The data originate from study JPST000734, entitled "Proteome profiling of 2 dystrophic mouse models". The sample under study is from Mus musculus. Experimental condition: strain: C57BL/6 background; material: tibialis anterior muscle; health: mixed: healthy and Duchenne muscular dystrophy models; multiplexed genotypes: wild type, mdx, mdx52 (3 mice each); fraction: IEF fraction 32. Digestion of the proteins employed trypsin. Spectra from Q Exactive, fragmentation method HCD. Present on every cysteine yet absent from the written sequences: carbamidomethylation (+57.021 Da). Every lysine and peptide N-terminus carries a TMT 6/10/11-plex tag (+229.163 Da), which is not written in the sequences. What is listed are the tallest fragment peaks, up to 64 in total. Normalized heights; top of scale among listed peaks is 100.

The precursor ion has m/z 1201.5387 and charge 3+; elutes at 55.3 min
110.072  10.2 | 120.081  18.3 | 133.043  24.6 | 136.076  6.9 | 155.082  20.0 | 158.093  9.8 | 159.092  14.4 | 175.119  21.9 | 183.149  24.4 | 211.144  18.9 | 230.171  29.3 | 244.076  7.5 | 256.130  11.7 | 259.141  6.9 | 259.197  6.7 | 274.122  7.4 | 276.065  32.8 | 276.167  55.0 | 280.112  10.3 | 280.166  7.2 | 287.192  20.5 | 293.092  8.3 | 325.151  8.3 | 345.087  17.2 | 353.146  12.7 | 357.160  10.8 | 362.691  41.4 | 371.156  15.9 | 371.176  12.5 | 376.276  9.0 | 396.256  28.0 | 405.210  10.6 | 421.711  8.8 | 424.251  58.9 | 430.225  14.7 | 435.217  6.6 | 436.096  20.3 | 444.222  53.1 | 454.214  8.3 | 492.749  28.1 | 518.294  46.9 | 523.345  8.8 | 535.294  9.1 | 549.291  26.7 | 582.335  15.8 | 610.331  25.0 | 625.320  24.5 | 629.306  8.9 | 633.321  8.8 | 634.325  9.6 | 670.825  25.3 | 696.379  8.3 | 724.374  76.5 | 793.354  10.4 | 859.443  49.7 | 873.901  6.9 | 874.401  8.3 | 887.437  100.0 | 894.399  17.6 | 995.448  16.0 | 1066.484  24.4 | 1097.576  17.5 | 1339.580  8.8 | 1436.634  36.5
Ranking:
1. GHWNYPLCTLCDCFLPGTDATTCDLETR (confidence 99%)
Chemical formula: C151[13C]4H233N40[15N]O50S4
Precursor mass error: +0.1 ppm
Protein match: Laminin subunit alpha-2 (Lama2, Q60675)
Protein positions: 1092-1119
Species: Mus musculus
Measured neutral mass: 3601.594 Da
Stretches of unproven order: T9-D12, C13-L15, G17-D19
Peak identities: 175.119 y1; 276.167 y2; 405.210 y3; 518.294 y4; 633.321 y5; 793.354 y6; 894.399 y7; 995.448 y8; 1066.484 y9; 1339.580 y12; 1436.634 y13; 287.192 b1; 424.251 b2; 610.331 b3; 724.374 b4; 362.691 b4 2+; 887.437 b5; 444.222 b5 2+; 492.749 b6 2+; 1097.576 b7; 549.291 b7 2+; 629.306 b8 2+; 873.901 b12 2+; 158.093 y1-NH3; 259.141 y2-NH3; 435.217 b5-H2O 2+; 670.825 b9-H2O 2+; 259.197 a1; 396.256 a2; 582.335 a3; 696.379 a4; 859.443 a5; 155.082 int. PG; 183.149 int. PL-CO; 211.144 int. PL; 256.130 int. PGT; 274.122 int. LC; 276.065 int. CD; 371.156 int. PGTD; 371.176 int. PLC; 436.096 int. CDC; 110.072 Imm-H; 120.081 Imm-F; 133.043 Imm-C(cam); 136.076 Imm-Y; 159.092 Imm-W; 230.171 cleaved tag; 874.401 b12 2+ M+1